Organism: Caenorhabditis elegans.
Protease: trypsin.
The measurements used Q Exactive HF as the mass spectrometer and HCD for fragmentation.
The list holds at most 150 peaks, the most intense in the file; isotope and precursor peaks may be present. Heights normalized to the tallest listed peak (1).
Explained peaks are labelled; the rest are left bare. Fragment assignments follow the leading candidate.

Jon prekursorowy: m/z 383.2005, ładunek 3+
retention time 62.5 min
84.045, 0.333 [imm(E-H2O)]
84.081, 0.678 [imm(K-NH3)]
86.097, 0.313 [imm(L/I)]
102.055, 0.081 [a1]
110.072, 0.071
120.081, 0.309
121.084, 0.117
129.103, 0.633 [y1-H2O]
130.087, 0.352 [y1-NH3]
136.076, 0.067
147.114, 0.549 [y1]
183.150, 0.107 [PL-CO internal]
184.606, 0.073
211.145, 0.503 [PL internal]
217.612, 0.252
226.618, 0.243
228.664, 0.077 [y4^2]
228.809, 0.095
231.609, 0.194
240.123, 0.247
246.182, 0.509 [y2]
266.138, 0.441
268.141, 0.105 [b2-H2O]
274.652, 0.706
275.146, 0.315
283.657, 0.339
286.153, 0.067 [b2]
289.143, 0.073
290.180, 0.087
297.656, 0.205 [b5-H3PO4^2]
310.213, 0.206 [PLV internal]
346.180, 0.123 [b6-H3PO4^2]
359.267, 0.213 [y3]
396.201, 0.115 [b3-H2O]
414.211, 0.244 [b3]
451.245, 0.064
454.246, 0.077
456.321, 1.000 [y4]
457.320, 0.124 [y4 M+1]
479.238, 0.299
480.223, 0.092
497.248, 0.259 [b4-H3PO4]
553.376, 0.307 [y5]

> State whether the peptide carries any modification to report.
Yes, modified as follows: phosphorylation on T4.

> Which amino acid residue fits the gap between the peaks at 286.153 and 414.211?
The peaks are 128.058 apart, matching glutamine (Q) with residue mass 128.059.

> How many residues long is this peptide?
9 residues.

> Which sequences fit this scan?
  ERQT(ph)PPLVK: almost certain

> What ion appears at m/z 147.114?
The peak at m/z 147.114 is the ion y1, which here means the last residue (K), charge 1+.

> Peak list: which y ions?
y1, y2, y3, y4 and y5.